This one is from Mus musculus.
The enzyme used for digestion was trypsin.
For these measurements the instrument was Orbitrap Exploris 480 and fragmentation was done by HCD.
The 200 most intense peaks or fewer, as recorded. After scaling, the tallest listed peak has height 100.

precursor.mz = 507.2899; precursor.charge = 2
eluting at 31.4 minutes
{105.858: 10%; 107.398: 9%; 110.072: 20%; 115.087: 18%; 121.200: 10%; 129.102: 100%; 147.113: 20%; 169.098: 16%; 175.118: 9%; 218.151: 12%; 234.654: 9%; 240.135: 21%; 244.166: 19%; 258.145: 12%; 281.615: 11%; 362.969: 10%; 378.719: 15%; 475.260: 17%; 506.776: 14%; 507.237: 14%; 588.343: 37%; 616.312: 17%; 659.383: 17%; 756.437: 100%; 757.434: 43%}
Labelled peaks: 175.118 is y1 +R; 475.260 is y5; 588.343 is y6 +L; 659.383 is y7 +A; 756.437 is y8 +P; 378.719 is y8^2+; 258.145 is b2 +KE; 240.135 is b2-H2O; 169.098 is internal PA; 757.434 is y8 13C
Candidates, best first:
1) KEPALTAAGR, probability 99%
Modifications: none | Molecular formula: C43H76N14O14 | Share of listed intensity explained: 50% | Backbone bonds with an ion: 5 of 9 | Measured neutral mass: 1012.565 Da | Residues the ladder does not order: K1-E2, T6-G9